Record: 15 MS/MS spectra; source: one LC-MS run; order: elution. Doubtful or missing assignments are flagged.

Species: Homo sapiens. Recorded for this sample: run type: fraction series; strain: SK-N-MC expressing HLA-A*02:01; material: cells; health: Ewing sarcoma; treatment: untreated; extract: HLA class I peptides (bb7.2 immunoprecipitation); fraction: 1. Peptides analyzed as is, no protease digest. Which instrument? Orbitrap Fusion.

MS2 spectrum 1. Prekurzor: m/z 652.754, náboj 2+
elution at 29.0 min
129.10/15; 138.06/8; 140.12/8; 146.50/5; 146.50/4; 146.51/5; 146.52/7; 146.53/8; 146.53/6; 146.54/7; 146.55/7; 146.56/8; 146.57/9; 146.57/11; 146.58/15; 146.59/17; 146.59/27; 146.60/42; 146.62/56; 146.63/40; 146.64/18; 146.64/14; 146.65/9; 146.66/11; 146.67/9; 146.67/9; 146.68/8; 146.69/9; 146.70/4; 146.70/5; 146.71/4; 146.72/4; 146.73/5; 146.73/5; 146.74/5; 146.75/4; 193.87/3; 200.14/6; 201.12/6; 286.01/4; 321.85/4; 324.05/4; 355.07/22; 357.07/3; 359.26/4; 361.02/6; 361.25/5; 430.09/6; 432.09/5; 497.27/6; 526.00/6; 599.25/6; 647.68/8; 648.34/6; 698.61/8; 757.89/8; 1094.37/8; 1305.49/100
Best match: no confident match

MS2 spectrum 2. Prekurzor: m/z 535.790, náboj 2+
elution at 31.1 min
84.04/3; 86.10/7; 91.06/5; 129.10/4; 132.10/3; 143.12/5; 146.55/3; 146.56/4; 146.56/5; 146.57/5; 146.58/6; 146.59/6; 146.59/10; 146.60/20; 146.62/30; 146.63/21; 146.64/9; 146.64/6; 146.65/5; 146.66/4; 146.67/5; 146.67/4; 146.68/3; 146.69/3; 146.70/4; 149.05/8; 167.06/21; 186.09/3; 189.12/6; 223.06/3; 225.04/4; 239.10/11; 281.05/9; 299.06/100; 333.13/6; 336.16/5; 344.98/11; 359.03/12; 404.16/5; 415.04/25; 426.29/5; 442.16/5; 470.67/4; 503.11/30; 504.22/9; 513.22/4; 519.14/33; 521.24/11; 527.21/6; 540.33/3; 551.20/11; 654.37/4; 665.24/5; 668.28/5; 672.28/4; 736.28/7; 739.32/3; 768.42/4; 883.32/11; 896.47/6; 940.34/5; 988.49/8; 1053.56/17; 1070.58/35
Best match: RLGVNNNQGV
Probability: 70%
Explained peaks: {"imm Q-NH3": 84.04, "imm L/I": 86.10, "b4": 426.29, "b5": 540.33, "b6": 654.37, "b7": 768.42, "b8": 896.47, "precursor": 1070.58}

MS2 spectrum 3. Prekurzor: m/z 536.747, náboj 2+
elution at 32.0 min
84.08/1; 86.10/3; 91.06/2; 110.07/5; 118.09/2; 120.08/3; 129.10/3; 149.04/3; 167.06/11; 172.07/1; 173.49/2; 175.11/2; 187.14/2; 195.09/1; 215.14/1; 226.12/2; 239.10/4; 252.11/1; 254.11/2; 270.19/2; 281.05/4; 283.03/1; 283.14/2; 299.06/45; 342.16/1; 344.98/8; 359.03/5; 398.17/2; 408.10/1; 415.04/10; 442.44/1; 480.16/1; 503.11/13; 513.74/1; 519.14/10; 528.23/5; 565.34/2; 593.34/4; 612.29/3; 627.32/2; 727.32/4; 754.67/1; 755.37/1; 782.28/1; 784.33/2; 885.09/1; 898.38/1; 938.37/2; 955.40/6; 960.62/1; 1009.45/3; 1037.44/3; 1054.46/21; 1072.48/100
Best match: FGHNGVDGNGV
Probability: 90%
Mods: none
Cleavages seen: 6 of 10
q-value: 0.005
Protein's organism: Homo sapiens
Explained peaks: {"imm H": 110.07, "y1": 118.09, "imm F": 120.08, "y2": 175.11, "b3": 342.16, "precursor-NH3++": 528.23, "b6": 612.29, "b7": 727.32, "b8": 784.33, "b9": 898.38, "b10-NH3": 938.37, "b10": 955.40, "precursor": 1072.48}

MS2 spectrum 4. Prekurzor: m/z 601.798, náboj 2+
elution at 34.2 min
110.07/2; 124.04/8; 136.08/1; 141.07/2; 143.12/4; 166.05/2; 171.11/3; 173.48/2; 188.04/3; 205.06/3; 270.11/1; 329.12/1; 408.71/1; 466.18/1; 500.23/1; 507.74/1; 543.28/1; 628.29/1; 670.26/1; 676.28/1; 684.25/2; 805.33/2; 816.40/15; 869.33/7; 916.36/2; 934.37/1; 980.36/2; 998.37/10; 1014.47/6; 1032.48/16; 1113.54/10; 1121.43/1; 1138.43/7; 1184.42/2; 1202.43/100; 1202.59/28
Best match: AVSEPMRDQVA
Probability: 90%
Mods: none
Cleavages seen: 4 of 10
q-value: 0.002
Protein's organism: Homo sapiens
Explained peaks: {"a2": 143.12, "b2": 171.11, "y7++": 408.71, "int. PMRD": 500.23, "b9++": 507.74, "int. PMRDQ": 628.29, "y7": 816.40, "b9": 1014.47, "y9": 1032.48, "b10": 1113.54, "precursor": 1202.59}

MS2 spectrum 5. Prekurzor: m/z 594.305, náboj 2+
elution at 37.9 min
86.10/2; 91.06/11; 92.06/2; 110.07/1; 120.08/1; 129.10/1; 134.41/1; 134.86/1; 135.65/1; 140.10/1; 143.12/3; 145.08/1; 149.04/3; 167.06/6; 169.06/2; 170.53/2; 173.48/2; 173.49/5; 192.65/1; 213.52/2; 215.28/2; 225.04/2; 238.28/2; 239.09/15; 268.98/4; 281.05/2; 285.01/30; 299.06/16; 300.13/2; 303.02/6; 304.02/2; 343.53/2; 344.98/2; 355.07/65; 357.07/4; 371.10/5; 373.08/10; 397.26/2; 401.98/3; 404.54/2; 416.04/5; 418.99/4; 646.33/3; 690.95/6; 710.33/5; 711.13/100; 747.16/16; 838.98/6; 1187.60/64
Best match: none found

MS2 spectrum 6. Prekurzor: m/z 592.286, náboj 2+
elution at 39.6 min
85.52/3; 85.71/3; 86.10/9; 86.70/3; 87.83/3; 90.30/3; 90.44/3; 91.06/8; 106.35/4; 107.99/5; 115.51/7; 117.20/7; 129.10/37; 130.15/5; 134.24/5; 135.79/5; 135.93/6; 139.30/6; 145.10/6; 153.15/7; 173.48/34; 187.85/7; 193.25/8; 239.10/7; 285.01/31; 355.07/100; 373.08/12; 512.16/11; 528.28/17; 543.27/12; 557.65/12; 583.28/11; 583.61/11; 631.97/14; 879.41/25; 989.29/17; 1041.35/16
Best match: unknown

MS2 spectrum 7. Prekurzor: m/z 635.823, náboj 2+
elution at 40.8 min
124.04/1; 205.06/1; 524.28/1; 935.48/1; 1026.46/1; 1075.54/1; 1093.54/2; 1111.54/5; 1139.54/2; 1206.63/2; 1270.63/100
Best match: GM(+15.99)FKKESDSII
Probability: 90%
Mods: oxidation on M2
Cleavages seen: 3 of 10
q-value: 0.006
Protein's organism: Homo sapiens
Explained peaks: {"b2": 205.06, "b9": 1026.46, "b10-CH4SO": 1075.54, "a10": 1111.54, "b10": 1139.54, "precursor": 1270.63}

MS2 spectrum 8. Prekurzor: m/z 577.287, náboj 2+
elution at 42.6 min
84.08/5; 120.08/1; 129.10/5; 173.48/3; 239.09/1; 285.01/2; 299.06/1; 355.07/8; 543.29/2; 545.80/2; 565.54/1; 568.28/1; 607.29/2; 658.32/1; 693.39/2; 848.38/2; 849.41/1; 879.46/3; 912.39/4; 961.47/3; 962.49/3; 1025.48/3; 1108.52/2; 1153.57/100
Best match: unknown

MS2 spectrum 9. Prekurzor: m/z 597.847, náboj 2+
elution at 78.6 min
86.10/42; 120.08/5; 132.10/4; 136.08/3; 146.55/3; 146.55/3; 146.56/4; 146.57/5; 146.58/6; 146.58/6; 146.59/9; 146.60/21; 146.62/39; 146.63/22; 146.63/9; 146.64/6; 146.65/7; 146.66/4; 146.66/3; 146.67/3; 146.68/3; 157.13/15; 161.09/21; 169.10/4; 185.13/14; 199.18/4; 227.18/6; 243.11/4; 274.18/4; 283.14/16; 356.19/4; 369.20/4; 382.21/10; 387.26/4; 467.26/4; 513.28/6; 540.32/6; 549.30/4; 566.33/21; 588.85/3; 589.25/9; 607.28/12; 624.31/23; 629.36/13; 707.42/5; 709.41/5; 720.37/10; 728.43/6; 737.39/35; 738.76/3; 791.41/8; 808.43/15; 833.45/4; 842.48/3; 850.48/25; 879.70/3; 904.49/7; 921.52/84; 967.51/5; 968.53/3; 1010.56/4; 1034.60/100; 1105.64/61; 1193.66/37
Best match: ALPANVGGQILAA
Probability: 99%
Mods: none
Cleavages seen: 8 of 12
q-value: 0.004
Protein's organism: Homo sapiens
Explained peaks: {"imm L/I": 86.10, "a2": 157.13, "y2": 161.09, "int. PA": 169.10, "b2": 185.13, "int. IL-CO": 199.18, "int. IL": 227.18, "int. GGQ": 243.11, "y3": 274.18, "int. PAN": 283.14, "int. GGQI": 356.19, "int. PANV": 382.21, "y4": 387.26, "b5": 467.26, "b6-NH3": 549.30, "b6": 566.33, "precursor-H2O++": 588.85, "y7": 629.36, "y8": 728.43, "b9-NH3": 791.41, "b9": 808.43, "y9": 842.48, "b10-NH3": 904.49, "b10": 921.52, "y11": 1010.56, "b11": 1034.60, "b12": 1105.64}

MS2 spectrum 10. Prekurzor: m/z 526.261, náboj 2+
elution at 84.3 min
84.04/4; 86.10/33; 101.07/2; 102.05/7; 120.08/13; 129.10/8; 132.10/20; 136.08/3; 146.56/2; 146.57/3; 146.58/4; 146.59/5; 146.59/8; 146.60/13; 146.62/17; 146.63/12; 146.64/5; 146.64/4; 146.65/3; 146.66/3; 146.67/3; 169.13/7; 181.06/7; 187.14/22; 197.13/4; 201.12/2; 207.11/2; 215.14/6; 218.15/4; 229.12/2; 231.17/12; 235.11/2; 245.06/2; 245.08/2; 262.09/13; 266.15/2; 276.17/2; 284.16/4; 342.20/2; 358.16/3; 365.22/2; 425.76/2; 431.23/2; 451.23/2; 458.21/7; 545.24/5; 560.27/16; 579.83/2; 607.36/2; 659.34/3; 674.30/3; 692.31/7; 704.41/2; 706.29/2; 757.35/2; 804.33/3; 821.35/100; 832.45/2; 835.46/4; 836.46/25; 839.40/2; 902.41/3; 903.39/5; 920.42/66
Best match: NM(+15.99)PVSFEVI
Probability: 95%
Mods: oxidation on M2
Cleavages seen: 6 of 8
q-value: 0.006
Protein's organism: Homo sapiens
Explained peaks: {"imm E-H2O": 84.04, "imm L/I": 86.10, "imm E": 102.05, "imm F": 120.08, "y1": 132.10, "int. PV-CO": 169.13, "int. PV": 197.13, "int. EV-CO": 201.12, "int. SF-CO": 207.11, "int. EV": 229.12, "y2": 231.17, "int. SF": 235.11, "b2-NH3": 245.06, "b2": 262.09, "int. PVS-H2O": 266.15, "int. PVS": 284.16, "y3-H2O": 342.20, "int. PVSF": 431.23, "b4": 458.21, "b5": 545.24, "int. PVSFE": 560.27, "int. PVSFEV": 659.34, "b6-H2O": 674.30, "b6": 692.31, "b7-CH4SO": 757.35, "b7-NH3": 804.33, "b7": 821.35, "b8-H2O": 902.41, "b8-NH3": 903.39, "b8": 920.42}

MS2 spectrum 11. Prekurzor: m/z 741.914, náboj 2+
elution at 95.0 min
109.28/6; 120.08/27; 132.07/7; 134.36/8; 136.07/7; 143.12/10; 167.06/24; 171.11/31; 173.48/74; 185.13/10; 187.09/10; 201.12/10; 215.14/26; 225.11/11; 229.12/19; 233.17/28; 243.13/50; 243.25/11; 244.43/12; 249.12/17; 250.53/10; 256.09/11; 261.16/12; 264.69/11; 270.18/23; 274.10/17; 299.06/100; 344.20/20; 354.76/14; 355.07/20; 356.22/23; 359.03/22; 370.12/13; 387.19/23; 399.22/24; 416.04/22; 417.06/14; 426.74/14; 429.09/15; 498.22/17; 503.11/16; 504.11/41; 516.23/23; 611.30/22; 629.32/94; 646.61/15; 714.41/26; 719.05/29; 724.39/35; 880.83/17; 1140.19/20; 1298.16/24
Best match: none found

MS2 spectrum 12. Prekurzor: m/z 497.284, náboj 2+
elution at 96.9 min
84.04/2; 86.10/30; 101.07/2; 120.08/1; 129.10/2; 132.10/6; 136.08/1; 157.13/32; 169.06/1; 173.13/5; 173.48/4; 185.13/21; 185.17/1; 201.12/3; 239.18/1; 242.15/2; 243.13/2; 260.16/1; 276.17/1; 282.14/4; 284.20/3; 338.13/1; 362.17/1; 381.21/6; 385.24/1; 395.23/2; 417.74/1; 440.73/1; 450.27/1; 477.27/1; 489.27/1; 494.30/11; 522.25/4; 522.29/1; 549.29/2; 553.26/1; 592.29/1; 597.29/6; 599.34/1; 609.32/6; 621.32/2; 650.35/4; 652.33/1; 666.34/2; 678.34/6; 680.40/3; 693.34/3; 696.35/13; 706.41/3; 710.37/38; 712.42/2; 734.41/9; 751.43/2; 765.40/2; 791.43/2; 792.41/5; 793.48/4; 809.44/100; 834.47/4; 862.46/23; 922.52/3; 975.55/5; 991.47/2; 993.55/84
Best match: ALVTDKSFI
Probability: 95%
Mods: none
Cleavages seen: 6 of 8
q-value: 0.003
Protein's organism: Homo sapiens
Explained peaks: {"imm L/I": 86.10, "imm F": 120.08, "y1": 132.10, "a2": 157.13, "int. VT-CO": 173.13, "b2": 185.13, "int. VT": 201.12, "b3": 284.20, "b4": 385.24, "y4-NH3": 477.27, "y4": 494.30, "y5": 609.32, "y6-NH3": 693.34, "y6": 710.37, "y7-H2O": 791.43, "y7-NH3": 792.41, "y7": 809.44, "a8": 834.47, "b8": 862.46, "y8": 922.52, "precursor": 993.55}

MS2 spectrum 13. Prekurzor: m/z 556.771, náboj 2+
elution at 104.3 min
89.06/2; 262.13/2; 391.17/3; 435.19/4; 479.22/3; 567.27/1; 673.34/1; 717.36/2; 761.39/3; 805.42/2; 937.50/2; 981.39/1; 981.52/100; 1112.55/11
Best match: no confident match

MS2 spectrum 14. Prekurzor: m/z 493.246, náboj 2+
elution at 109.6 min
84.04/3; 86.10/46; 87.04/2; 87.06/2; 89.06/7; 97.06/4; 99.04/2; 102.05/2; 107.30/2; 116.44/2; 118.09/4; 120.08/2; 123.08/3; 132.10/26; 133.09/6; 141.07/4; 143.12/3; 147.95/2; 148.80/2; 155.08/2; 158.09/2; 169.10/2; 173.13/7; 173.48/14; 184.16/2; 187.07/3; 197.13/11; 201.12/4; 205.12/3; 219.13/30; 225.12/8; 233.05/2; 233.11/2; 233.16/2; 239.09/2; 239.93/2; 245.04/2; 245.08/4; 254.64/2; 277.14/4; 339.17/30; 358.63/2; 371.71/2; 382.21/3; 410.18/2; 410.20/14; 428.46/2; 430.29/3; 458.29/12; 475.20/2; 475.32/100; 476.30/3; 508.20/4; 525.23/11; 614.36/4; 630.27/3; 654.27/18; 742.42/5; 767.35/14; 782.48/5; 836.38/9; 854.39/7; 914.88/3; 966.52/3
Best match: (-17.03)-QLNADEISL
Probability: 99%
Mods: cyclisation to pyroglutamate on the N-terminus
Cleavages seen: 7 of 8
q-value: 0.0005
Protein's organism: Homo sapiens
Explained peaks: {"a1": 84.04, "imm L/I": 86.10, "imm N": 87.06, "imm E": 102.05, "y1": 132.10, "int. AD": 187.07, "a2": 197.13, "y2-H2O": 201.12, "y2": 219.13, "b2": 225.12, "int. DE": 245.08, "b3": 339.17, "a4": 382.21, "b4": 410.20, "b5-NH3": 508.20, "b5": 525.23, "b6": 654.27, "b7": 767.35, "b8-H2O": 836.38, "b8": 854.39}

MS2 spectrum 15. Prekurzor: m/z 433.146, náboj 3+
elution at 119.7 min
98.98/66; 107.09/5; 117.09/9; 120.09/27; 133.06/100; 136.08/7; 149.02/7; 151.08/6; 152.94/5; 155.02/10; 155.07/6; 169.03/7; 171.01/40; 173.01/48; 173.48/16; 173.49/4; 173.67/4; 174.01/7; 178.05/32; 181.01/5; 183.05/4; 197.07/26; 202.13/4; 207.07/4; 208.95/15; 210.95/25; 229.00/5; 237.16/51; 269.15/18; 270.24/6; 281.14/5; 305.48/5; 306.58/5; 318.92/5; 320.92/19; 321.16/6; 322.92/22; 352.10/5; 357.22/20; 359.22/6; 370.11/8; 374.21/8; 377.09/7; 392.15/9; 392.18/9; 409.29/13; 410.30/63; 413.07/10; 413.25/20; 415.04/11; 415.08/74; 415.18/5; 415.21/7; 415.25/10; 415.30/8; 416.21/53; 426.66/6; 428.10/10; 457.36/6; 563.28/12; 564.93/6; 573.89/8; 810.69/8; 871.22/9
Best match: unassigned